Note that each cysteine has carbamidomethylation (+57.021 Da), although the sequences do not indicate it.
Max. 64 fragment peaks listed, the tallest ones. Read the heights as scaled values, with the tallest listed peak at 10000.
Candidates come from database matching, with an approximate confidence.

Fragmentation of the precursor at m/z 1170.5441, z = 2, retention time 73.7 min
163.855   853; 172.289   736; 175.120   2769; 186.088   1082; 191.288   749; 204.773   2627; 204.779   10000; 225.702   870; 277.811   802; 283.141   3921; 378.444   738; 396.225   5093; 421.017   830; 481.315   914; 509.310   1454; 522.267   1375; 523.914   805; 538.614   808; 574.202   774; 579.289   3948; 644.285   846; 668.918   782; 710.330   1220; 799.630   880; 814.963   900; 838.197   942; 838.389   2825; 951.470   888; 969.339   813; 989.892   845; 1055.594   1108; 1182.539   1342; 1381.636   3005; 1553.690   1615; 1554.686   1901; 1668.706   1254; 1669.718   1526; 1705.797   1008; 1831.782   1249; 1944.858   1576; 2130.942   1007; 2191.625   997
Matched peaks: 175.120 is y1; 186.088 is int(GQ); 283.141 is int(PGQ); 396.225 is b4; 481.315 is a5; 509.310 is b5; 522.267 is y4; 579.289 is y5; 710.330 is y6; 838.389 is y7; 951.470 is y8; 1182.539 is y10; 1381.636 is y12; 1553.690 is y14; 1554.686 is y14 isotope; 1668.706 is y15; 1669.718 is y15 isotope; 1831.782 is y16; 1944.858 is y17
Best match: LPGQLYDGDAQCALQMGPSYR
Certainty: secure, 99%
Alternative assignments: none
PTMs: only the fixed ones
Chemical formula: C100H154N28O33S2
Calculated mass: 2339.0675 Da
Intensity explained: 56%
Backbone bonds with an ion: 12 of 20

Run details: The proteins were cleaved with trypsin. These spectra were measured on Q Exactive.